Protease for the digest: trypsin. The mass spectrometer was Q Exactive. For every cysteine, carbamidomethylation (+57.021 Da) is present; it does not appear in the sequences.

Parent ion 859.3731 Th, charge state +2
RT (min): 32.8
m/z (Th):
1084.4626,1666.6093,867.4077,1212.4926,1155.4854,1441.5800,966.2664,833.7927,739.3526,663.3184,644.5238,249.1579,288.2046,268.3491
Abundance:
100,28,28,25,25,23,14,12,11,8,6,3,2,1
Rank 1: LYDNGAGCGACYQIR
Confidence: fairly confident
Modifications: only the fixed ones; Elemental formula: C71H108N22O24S2; Monoisotopic mass: 1716.7348 Da; Precursor mass error: -1.8 ppm; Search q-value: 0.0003; Residues whose order the peaks leave open: L1-Y2, D3-G5, G7-C8, G9-A10, C11-Q13, I14-R15
What each peak is: 288.2046 y2; 739.3526 y5; 867.4077 y7; 1084.4626 y9; 1155.4854 y10; 1441.5800 y13; 249.1579 a2